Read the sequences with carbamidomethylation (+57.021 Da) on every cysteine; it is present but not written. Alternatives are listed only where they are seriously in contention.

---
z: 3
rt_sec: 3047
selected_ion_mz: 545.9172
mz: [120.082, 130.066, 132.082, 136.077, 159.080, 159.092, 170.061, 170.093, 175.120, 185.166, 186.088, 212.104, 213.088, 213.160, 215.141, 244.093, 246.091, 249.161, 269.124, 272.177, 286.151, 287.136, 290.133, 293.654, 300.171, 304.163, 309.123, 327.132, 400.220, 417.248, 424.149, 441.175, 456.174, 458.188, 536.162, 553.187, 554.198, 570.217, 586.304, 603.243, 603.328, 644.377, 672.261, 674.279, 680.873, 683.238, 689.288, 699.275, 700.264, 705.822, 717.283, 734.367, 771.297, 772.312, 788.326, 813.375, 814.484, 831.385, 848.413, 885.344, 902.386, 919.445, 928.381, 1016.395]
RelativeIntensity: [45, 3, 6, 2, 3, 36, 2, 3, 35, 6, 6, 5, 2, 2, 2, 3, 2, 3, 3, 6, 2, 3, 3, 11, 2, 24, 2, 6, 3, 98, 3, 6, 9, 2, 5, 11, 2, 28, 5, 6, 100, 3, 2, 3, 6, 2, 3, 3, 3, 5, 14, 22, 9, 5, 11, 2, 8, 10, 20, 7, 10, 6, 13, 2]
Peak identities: 120.082 (imm(F)), 159.092 (imm(W)), 175.120 (y1), 186.088 (internal AN), 212.104 (b2), 213.088 (internal PD), 244.093 (internal NE), 246.091 (internal NM), 272.177 (internal WI-CO), 286.151 (y2-H2O), 287.136 (y2-NH3), 293.654 (y4-NH3^2+), 300.171 (internal WI), 304.163 (y2), 309.123 (b3-H2O), 327.132 (b3), 400.220 (y3-NH3), 417.248 (y3), 424.149 (b4-NH3), 441.175 (b4), 456.174 (internal PDNE), 553.187 (b5-NH3), 570.217 (b5), 586.304 (y4-NH3), 603.243 (internal PDNEF), 603.328 (y4), 674.279 (internal PDNEFA), 689.288 (a6), 699.275 (b6-H2O), 700.264 (b6-NH3), 717.283 (b6), 734.367 (y5), 771.297 (b7-NH3), 788.326 (b7), 831.385 (y6-NH3), 848.413 (y6), 885.344 (b8-NH3), 919.445 (y7)
Sequence: NPDNEFANMWIER [secure]
Calculated monoisotopic mass: 1634.7147 Da
Share of listed intensity explained: 85%
Organism: Homo sapiens
Order not shown by the fragments: N1-P2

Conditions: The origin of the sample is Homo sapiens. Digest: trypsin. The peptide ions were fragmented by HCD.